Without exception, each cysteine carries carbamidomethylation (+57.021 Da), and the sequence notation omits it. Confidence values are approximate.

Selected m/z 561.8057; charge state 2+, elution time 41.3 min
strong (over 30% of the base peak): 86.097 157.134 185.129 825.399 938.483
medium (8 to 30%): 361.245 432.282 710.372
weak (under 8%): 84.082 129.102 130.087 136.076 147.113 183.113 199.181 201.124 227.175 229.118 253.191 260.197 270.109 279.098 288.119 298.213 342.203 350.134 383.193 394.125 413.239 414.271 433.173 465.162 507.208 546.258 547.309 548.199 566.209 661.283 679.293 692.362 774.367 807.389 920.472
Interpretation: ALIDYDATLK
Match confidence: 0.99
PTMs: none
Precursor mass error: +0.0 ppm
Protein match: Small ribosomal subunit protein uS9 (rpsI, Q0KED8)
Residues: 86-95
Taxon: Cupriavidus necator
Precursor neutral mass: 1121.597 Da
Peak assignments: immonium K-17 = 84.082, immonium L/I = 86.097, y(1)-18 = 129.102, y(1)-17 = 130.087, immonium Y = 136.076, y(1) = 147.113, a(2) = 157.134, b(2) = 185.129, int LI-28 = 199.181, int ID-28 = 201.124, int LI = 227.175, int ID = 229.118, y(2) = 260.197, int DAT-18 = 270.109, int DY = 279.098, int DAT = 288.119, b(3) = 298.213, int LID = 342.203, int YDA = 350.134, y(3) = 361.245, int DYD = 394.125, b(4) = 413.239, y(4)-18 = 414.271, y(4) = 432.282, int DYDA = 465.162, int IDYD = 507.208, y(5) = 547.309, y(6)-18 = 692.362, y(6) = 710.372, y(7)-18 = 807.389, y(7) = 825.399, y(8)-18 = 920.472, y(8) = 938.483

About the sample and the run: Biological source: Cupriavidus necator H16. Recorded for this sample: strain: H16 (DSM 428); genome: GCA_000009285.2; material: whole cells; setting: chemostat steady state; medium: minimal medium, ammonium limitation (fructose carbon source); dilution rate: 0.25 per hour. Protease: trypsin. MS instrument: Q Exactive HF | fragmentation: HCD.